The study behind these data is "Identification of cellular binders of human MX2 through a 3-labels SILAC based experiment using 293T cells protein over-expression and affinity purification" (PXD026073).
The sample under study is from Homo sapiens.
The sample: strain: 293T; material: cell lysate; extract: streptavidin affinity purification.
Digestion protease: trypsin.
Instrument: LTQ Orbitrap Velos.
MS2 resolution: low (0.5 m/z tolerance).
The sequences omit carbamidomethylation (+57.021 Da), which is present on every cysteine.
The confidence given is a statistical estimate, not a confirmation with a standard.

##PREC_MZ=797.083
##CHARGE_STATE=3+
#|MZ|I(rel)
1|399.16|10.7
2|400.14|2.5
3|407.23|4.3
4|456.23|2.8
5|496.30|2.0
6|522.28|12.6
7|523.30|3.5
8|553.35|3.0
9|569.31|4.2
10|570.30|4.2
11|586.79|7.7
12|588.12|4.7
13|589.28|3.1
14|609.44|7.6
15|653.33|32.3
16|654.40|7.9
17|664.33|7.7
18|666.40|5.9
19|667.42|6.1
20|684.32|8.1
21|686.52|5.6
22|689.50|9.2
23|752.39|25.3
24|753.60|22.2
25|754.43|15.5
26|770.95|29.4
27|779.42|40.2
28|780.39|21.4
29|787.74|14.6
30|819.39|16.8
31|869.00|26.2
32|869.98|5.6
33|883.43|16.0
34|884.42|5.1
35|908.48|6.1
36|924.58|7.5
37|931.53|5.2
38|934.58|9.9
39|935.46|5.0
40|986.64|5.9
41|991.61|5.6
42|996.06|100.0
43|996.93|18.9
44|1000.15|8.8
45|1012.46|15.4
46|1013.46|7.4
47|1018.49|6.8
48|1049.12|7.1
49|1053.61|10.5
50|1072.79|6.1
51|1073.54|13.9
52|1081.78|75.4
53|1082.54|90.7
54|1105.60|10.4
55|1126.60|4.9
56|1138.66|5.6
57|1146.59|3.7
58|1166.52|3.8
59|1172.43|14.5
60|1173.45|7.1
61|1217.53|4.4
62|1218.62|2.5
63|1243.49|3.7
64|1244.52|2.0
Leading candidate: IIGDPYK(+4.03)VQQACEMVMDILR(+6.02)
Confidence in the match: 0.99
PTMs: a SILAC label on K7 and a heavy SILAC label on R20
Formula: C97[13C]6H167[2H]4N27O31S3
Monoisotopic mass: 2388.2249 Da
Bonds covered: 14 of 19
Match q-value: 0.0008
Source protein: Far upstream element-binding protein 2 (KHSRP, Q92945)
Position in protein: 285-304
Precursor neutral mass: 2388.227 Da
Stretches of unproven order: Y6-Q9, I18-R20
What each peak is: {"996.06": "y16^2", "1081.78": "y18^2", "653.33": "y5", "869.00": "b15^2", "752.39": "y6", "819.39": "b14^2", "883.43": "y7", "1012.46": "y8", "1172.43": "y9", "522.28": "y4", "399.16": "b4", "1053.61": "y17^2", "934.58": "b16^2", "689.50": "b12^2", "654.40": "y5+i", "586.79": "y9^2", "609.44": "b11^2", "1013.46": "y8+i", "1173.45": "y9+i", "1018.49": "b9", "1138.66": "y19^2", "686.52": "y11^2", "884.42": "y7+i", "407.23": "y3", "1146.59": "b10", "1243.49": "y10", "523.30": "y4+i", "400.14": "b4+i", "1244.52": "y10+i", "496.30": "b5"}